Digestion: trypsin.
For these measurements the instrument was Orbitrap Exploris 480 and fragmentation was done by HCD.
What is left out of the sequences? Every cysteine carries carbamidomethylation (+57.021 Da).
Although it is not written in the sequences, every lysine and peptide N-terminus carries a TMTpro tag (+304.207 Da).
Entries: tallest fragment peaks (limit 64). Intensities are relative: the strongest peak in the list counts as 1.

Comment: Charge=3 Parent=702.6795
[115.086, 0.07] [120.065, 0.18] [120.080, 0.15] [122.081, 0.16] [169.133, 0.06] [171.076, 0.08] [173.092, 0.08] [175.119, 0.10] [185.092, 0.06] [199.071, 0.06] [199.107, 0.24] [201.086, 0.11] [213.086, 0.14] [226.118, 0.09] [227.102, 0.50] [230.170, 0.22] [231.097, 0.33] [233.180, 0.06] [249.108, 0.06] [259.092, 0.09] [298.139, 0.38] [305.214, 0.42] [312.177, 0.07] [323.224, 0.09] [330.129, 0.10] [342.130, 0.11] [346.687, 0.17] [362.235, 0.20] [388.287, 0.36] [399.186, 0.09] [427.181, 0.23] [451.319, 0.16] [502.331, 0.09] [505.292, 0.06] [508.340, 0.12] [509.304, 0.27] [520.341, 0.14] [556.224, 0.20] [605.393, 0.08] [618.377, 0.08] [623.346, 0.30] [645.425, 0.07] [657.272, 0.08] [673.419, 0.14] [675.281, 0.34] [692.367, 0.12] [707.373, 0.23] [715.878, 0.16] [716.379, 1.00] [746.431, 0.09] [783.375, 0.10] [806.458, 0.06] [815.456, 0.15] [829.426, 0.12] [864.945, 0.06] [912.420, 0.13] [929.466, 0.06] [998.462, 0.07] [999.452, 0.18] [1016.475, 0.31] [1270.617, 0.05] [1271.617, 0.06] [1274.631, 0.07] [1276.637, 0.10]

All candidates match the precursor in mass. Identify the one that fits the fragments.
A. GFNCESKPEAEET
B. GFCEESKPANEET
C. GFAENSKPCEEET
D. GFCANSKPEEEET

A

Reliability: high
Assigned peaks: 120.065 is y1+; 249.108 is y2+; 675.281 is y6+; 362.235 is b1+; 509.304 is b2+; 623.346 is b3+; 783.375 is b4+; 912.420 is b5+; 999.452 is b6+; 716.379 is b7++; 829.426 is b9++; 864.945 is b10++; 929.466 is b11++; 231.097 is y2-H2O+; 657.272 is y6-H2O+; 707.373 is b7-H2O++; 298.139 is int(PEA); 330.129 is int(EAE); 427.181 is int(PEAE); 556.224 is int(PEAEE); 746.431 is int(ESKP); 120.080 is immonium F; 305.214 is tag ion